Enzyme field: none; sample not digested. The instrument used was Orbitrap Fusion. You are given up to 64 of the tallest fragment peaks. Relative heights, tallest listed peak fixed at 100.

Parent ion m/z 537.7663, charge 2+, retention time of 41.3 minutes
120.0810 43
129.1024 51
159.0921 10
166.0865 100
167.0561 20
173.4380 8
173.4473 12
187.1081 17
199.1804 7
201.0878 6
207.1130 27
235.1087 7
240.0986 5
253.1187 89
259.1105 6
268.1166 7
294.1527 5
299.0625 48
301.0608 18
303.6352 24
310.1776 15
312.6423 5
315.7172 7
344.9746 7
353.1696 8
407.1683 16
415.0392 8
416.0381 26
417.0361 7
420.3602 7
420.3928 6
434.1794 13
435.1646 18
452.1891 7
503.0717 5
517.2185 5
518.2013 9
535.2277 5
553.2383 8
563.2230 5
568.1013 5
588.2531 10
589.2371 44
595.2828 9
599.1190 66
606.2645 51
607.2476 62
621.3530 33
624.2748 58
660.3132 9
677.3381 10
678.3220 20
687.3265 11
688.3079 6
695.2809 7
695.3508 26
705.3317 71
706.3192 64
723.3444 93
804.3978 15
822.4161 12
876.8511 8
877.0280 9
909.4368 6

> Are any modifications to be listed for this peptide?
None.

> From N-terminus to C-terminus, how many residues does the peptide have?
Its length is 10 residues.

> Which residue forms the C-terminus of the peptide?
Phenylalanine (F)

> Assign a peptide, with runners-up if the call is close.
QEGHTAVVSF (confidence 99%)

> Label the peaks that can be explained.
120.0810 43 immonium F
129.1024 51 ?
159.0921 10 ?
166.0865 100 y1
167.0561 20 ?
173.4380 8 ?
173.4473 12 ?
187.1081 17 int VS
199.1804 7 ?
201.0878 6 ?
207.1130 27 ?
235.1087 7 y2-H2O
240.0986 5 b2-H2O
253.1187 89 y2
259.1105 6 ?
268.1166 7 b5-H2O++
294.1527 5 ?
299.0625 48 ?
301.0608 18 ?
303.6352 24 b6-H2O++
310.1776 15 ?
312.6423 5 b6++
315.7172 7 ?
344.9746 7 ?
353.1696 8 b7-H2O++
407.1683 16 ?
415.0392 8 ?
416.0381 26 ?
417.0361 7 ?
420.3602 7 ?
420.3928 6 ?
434.1794 13 b4-H2O
435.1646 18 b4-NH3
452.1891 7 b4
503.0717 5 ?
517.2185 5 ?
518.2013 9 ?
535.2277 5 b5-H2O
553.2383 8 b5
563.2230 5 ?
568.1013 5 ?
588.2531 10 ?
589.2371 44 ?
595.2828 9 ?
599.1190 66 ?
606.2645 51 b6-H2O
607.2476 62 b6-NH3
621.3530 33 ?
624.2748 58 b6
660.3132 9 ?
677.3381 10 ?
678.3220 20 ?
687.3265 11 ?
688.3079 6 ?
695.2809 7 ?
695.3508 26 a7
705.3317 71 b7-H2O
706.3192 64 b7-NH3
723.3444 93 b7
804.3978 15 b8-H2O
822.4161 12 b8
876.8511 8 ?
877.0280 9 ?
909.4368 6 b9